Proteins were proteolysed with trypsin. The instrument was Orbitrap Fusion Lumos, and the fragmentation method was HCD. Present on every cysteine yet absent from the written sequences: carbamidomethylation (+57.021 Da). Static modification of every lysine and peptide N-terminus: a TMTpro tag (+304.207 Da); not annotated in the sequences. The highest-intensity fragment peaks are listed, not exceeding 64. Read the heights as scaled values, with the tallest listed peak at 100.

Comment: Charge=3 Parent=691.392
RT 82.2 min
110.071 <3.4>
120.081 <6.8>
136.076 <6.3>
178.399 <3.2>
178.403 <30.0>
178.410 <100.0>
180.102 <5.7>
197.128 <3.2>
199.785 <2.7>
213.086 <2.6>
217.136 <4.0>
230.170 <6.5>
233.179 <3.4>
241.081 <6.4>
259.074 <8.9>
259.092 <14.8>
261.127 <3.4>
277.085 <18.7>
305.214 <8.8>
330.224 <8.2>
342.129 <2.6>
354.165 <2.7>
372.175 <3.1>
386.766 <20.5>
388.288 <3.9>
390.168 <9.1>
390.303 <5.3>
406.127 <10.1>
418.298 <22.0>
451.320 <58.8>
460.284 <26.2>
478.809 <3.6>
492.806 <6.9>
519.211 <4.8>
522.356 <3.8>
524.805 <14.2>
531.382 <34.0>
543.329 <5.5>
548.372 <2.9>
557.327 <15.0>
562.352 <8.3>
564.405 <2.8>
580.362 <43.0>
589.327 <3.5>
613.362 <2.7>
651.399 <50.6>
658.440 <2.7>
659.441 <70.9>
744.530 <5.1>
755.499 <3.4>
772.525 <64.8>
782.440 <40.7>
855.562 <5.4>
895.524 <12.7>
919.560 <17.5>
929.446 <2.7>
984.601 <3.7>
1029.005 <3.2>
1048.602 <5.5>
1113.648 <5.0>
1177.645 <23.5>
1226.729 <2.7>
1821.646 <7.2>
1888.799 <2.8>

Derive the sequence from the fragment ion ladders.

At charge 3+, a precursor m/z of 691.392 gives a neutral mass of 2071.154 Da.

y series, read from the C-terminus, beginning at water plus a proton (19.018):
y1 451.320: +432.302 = K(+304.21)
y2 580.362: +129.042 = E
y3 651.399: +71.037 = A
y4 782.440: +131.041 = M
y5 895.524: +113.084 = L/I
Beyond the last y ion, up to the whole peptide (MH+): 1176.64 = a stretch of undetermined residues

Take a proton (1.007) as the start and read the b series from the N-terminus:
b1 418.298: +417.291 = L/I with the terminal +304.21
b2 531.382: +113.084 = L/I
b3 659.441: +128.059 = Q
b4 772.525: +113.084 = L/I
b5 919.560: +147.035 = M(+15.99)
b6 1048.602: +129.042 = E
b7 1177.645: +129.043 = E

The sequence assigned to this spectrum is LIQLM[+15.9949]EEIMAEK, and its computed mass is 2071.155 Da. The mass differences alone cannot distinguish L from I.

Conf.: 99%
What each peak is: 451.320: y1, 580.362: y2, 651.399: y3, 782.440: y4, 895.524: y5, 418.298: b1, 531.382: b2, 659.441: b3, 772.525: b4, 919.560: b5, 1048.602: b6, 1177.645: b7, 562.352: y2-H2O, 755.499: b4-NH3, 855.562: b5-CH4SO, 984.601: b6-CH4SO, 1113.648: b7-CH4SO, 1226.729: b8-CH4SO, 390.303: a1, 744.530: a4, 241.081: int EE-H2O, 259.074: int M[+15.9949]E-H2O, 259.092: int EE, 261.127: int LM[+15.9949], 277.085: int M[+15.9949]E, 354.165: int EEI-H2O, 372.175: int EEI, 390.168: int LM[+15.9949]E, 406.127: int M[+15.9949]EE, 519.211: int LM[+15.9949]EE, 305.214: tag ion